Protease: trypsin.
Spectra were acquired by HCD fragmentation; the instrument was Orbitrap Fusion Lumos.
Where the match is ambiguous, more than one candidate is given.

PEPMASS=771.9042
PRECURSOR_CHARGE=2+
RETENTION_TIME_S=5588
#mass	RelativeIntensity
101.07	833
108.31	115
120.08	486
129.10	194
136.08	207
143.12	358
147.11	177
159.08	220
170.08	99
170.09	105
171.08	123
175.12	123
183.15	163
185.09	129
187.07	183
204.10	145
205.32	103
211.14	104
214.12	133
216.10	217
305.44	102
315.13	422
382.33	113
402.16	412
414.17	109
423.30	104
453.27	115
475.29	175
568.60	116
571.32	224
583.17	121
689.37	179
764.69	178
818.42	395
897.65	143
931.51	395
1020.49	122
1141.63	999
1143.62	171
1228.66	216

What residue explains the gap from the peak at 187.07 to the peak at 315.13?
Observed 128.06, residue mass 128.06, matched to glutamine (Q).

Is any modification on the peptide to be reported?
Nope.

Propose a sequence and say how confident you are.
DAQSPLLEVDAASVK (0.99)

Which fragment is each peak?
101.07 = imm. Q, 129.10 = y1-H2O, 147.11 = y1, 159.08 = a2, 183.15 = internal PL-CO, 185.09 = internal SP, 187.07 = b2, 211.14 = internal PL, 216.10 = internal QS, 315.13 = b3, 402.16 = b4, 453.27 = internal PLLE, 475.29 = y5, 571.32 = y11++, 689.37 = y7, 818.42 = y8, 931.51 = y9, 1141.63 = y11, 1228.66 = y12

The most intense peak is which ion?
The peak at m/z 1141.63 is y11: the last 11 residues (PLLEVDAASVK), charge 1+.

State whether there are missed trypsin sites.
There are none.

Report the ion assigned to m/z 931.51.
m/z 931.51 is due to y9, that is, the last 9 residues (LEVDAASVK), charge 1+.